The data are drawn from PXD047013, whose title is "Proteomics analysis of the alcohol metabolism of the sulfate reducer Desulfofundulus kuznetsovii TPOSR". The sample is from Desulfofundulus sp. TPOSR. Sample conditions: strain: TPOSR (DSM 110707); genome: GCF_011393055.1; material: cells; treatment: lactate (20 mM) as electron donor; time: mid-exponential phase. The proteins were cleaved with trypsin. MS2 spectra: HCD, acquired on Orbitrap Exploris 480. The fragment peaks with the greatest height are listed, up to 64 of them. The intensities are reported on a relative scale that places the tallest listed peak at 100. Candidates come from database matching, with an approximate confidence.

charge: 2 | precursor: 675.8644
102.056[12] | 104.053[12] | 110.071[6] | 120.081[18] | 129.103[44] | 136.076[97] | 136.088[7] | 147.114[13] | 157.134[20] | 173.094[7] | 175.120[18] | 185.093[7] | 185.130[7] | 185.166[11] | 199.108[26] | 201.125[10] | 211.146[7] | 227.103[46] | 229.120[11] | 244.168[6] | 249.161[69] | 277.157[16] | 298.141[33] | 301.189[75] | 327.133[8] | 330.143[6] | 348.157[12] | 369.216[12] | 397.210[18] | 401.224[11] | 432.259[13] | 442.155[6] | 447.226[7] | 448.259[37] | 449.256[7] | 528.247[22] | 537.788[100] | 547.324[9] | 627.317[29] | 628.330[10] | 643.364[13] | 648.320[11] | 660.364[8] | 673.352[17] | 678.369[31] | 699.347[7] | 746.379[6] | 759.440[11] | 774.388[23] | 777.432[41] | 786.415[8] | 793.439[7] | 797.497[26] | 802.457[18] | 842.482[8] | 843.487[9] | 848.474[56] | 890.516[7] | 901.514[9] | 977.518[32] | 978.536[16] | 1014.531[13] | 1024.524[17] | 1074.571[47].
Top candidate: LYPEAVMVFPGK
Est. probability: 0.99
PTMs: none | Elemental formula: C65H99N13O16S | Theoretical neutral mass: 1349.7053 Da | Residues the ladder does not order: L1-Y2, P10-G11
Assigned peaks: 537.788 is y10^2, 136.076 is Imm-Y, 301.189 is y3, 249.161 is a2, 848.474 is y8, 1074.571 is y10, 227.103 is int(PE), 129.103 is y1-H2O, 777.432 is y7, 448.259 is y4, 298.141 is int(PEA), 977.518 is y9, 678.369 is y6, 627.317 is int(PEAVMV), 199.108 is int(PE-CO), 120.081 is Imm-F, 397.210 is int(PEAV), 673.352 is b6, 277.157 is b2, 147.114 is y1, 104.053 is Imm-M, 102.056 is Imm-E, 401.224 is int(AVMV), 547.324 is y5